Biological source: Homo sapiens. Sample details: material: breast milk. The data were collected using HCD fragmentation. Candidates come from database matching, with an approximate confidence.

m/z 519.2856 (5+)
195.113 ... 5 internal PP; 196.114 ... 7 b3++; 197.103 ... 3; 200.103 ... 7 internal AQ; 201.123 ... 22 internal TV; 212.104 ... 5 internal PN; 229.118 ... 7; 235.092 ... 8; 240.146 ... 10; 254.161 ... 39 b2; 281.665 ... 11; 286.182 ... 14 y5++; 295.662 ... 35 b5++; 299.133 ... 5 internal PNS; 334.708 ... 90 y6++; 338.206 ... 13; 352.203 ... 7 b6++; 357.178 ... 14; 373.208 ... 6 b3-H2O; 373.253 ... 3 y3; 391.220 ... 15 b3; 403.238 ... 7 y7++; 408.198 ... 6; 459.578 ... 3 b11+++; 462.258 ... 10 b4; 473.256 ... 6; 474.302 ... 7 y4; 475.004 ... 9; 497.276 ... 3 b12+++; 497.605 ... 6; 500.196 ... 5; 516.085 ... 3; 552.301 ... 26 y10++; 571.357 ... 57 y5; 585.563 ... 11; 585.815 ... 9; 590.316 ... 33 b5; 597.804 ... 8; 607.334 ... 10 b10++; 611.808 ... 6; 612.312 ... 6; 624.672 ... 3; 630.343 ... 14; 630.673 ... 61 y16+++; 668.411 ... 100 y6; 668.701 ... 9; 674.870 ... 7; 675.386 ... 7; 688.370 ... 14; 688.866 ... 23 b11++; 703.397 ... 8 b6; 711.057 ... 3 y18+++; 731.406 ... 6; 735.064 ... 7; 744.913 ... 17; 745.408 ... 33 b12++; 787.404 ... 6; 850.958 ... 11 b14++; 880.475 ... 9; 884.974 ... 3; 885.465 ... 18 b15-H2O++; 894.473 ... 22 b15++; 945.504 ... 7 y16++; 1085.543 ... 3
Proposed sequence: RPHAQIPQ[+0.9840]RQYLPNSHPPTVVR (toss-up, 50%); else RPHAQIPQRQ[+0.9840]YLPNSHPPTVVR (toss-up, 50%)
Protein: Kappa-casein (CSN3, P07498)
Protein positions: 88-109